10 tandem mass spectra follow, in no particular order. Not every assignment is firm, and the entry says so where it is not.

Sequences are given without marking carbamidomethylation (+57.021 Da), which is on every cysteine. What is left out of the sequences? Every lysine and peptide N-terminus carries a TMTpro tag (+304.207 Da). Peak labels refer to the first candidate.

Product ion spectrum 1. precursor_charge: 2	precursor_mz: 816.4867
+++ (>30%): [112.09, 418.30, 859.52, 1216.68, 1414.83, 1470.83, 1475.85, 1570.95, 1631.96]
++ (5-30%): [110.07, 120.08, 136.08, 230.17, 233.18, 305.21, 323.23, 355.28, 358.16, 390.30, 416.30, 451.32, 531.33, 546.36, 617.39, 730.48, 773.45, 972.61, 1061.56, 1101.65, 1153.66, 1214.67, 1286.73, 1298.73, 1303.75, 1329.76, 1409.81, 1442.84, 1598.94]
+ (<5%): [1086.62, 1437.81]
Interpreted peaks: nothing assigned
Putative peptide: none found
Observed mass: 1630.959 Da

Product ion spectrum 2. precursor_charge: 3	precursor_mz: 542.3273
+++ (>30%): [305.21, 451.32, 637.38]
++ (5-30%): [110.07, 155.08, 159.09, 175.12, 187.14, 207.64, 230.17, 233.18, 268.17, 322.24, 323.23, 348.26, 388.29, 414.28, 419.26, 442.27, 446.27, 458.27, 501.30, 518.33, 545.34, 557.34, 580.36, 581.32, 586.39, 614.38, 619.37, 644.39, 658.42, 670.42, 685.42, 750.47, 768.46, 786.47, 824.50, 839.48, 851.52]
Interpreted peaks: nothing assigned
Putative peptide: no peptide assigned
Observed mass: 1623.960 Da

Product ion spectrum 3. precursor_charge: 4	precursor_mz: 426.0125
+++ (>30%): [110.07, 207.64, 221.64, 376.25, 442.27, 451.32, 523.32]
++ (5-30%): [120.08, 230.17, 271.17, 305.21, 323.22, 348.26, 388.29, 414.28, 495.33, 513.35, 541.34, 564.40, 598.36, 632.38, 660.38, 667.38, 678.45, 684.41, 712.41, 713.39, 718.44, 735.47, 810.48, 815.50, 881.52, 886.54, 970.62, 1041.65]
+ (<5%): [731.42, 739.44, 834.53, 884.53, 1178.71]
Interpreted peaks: nothing assigned
Putative peptide: not identified
Observed mass: 1700.021 Da

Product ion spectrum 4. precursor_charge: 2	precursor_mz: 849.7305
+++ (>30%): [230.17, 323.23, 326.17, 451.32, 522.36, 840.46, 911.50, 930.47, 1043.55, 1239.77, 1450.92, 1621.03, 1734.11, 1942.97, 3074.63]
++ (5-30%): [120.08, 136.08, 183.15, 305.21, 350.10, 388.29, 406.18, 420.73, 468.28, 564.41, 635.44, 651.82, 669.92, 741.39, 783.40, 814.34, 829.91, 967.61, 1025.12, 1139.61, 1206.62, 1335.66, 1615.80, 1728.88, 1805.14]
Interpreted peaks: nothing assigned
Putative peptide: unknown
Observed mass: 1697.446 Da

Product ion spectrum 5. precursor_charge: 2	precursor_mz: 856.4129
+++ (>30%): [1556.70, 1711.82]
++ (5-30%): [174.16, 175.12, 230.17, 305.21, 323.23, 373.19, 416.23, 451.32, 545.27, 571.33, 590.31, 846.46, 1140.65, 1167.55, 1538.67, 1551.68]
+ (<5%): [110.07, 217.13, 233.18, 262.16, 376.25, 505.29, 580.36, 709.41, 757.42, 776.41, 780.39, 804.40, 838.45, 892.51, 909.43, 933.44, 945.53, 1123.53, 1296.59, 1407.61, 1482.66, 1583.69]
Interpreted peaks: nothing assigned
Putative peptide: unassigned
Observed mass: 1710.811 Da

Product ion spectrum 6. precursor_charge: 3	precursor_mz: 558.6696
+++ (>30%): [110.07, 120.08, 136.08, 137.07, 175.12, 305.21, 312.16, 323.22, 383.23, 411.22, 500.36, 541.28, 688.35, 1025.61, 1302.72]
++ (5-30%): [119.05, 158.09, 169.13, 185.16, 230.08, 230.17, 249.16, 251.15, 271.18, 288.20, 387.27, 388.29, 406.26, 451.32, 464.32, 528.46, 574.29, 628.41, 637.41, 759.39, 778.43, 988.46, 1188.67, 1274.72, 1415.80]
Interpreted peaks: nothing assigned
Putative peptide: unassigned
Observed mass: 1672.987 Da

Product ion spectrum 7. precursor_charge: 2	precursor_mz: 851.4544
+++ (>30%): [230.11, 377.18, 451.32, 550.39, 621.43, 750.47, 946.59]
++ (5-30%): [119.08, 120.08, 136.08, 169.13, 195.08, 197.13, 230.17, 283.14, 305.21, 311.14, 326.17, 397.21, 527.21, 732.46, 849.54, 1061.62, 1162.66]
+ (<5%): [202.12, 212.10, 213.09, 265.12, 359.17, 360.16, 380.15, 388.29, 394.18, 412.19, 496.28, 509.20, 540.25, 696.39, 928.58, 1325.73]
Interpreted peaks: nothing assigned
Putative peptide: unassigned
Observed mass: 1700.894 Da

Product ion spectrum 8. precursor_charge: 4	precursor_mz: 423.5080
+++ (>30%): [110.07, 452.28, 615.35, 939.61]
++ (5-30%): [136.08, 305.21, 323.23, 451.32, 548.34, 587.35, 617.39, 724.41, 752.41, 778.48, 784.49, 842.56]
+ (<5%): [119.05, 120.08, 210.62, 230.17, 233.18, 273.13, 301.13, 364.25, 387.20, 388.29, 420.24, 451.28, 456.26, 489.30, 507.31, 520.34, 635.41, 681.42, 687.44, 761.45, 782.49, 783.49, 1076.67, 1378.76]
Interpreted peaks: nothing assigned
Putative peptide: unidentified
Observed mass: 1690.003 Da

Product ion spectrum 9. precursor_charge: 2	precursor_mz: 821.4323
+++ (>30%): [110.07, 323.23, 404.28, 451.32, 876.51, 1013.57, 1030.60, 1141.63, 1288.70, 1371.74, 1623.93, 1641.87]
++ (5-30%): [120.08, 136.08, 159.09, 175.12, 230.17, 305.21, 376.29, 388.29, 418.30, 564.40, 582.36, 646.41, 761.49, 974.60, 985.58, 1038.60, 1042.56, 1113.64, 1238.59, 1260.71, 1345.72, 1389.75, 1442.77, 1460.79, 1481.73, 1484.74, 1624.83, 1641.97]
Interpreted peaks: nothing assigned
Putative peptide: not identified
Observed mass: 1640.850 Da

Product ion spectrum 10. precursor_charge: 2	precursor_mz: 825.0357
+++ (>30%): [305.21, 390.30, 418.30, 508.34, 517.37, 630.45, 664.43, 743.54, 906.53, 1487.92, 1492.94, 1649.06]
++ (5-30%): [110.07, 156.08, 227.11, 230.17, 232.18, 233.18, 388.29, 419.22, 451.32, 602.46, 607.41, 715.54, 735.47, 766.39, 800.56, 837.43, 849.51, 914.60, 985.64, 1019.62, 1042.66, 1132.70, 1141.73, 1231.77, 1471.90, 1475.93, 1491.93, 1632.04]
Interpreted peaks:
- tag ion, 305.21
- a1, 390.30
- b1, 418.30
- y1, 451.32
- y2, 508.34
- b2, 517.37
- a3, 602.46
- y3, 607.41
- b3, 630.45
- y5, 735.47
- b6, 914.60
- y8, 1019.62
- b8, 1042.66
- y9, 1132.70
- b9, 1141.73
- y10, 1231.77
- precursor, 1649.06
Putative peptide: LVLVGQGAVGK
Estimated confidence: low, 60%
Not ruled out: LVVLGQGAVGK - very low, 15%
Observed mass: 1648.057 Da

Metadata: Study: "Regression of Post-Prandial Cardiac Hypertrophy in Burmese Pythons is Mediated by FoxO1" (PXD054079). Sample organism: Python bivittatus. enzyme=trypsin. Analysis was carried out on Q Exactive HF-X. Multiply charged fragments may be listed at their singly charged m/z, since the data were charge-deconvoluted.